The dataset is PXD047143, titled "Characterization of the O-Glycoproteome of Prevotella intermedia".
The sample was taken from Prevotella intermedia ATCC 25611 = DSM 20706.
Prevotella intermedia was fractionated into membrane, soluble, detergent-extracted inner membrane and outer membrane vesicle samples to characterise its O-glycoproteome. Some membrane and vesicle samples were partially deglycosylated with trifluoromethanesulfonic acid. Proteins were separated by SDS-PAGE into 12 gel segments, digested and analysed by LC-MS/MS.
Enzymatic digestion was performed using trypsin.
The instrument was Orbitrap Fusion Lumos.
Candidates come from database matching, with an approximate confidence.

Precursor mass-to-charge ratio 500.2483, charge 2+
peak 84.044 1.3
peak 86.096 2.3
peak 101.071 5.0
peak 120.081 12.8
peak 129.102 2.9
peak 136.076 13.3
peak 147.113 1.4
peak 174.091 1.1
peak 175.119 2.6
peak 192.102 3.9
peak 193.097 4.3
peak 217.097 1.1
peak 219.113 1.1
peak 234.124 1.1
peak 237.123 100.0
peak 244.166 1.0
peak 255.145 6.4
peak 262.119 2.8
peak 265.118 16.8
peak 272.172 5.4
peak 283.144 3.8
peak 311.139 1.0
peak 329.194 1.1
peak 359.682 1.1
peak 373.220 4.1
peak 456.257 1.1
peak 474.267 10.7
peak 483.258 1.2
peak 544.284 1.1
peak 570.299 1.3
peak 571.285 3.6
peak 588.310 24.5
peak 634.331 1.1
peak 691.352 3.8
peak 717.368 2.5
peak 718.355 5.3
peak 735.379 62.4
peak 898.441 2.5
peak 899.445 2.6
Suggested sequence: TYFNTTPR 99%
PTMs: none; Elemental formula: C45H66N12O14; Explained intensity: 89%; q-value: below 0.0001; Measured neutral mass: 998.482 Da
Ions assigned:
peak 84.044 1.3 = ?
peak 86.096 2.3 = ?
peak 101.071 5.0 = ?
peak 120.081 12.8 = Imm-F
peak 129.102 2.9 = ?
peak 136.076 13.3 = Imm-Y
peak 147.113 1.4 = ?
peak 174.091 1.1 = ?
peak 175.119 2.6 = y1
peak 192.102 3.9 = ?
peak 193.097 4.3 = ?
peak 217.097 1.1 = ?
peak 219.113 1.1 = ?
peak 234.124 1.1 = FN-CO internal
peak 237.123 100.0 = a2
peak 244.166 1.0 = ?
peak 255.145 6.4 = y2-NH3
peak 262.119 2.8 = FN internal
peak 265.118 16.8 = b2
peak 272.172 5.4 = y2
peak 283.144 3.8 = YF-CO internal
peak 311.139 1.0 = YF internal
peak 329.194 1.1 = ?
peak 359.682 1.1 = y6-NH3++
peak 373.220 4.1 = y3
peak 456.257 1.1 = y4-H2O
peak 474.267 10.7 = y4
peak 483.258 1.2 = ?
peak 544.284 1.1 = ?
peak 570.299 1.3 = y5-H2O
peak 571.285 3.6 = y5-NH3
peak 588.310 24.5 = y5
peak 634.331 1.1 = ?
peak 691.352 3.8 = ?
peak 717.368 2.5 = y6-H2O
peak 718.355 5.3 = y6-NH3
peak 735.379 62.4 = y6
peak 898.441 2.5 = y7
peak 899.445 2.6 = y7 13C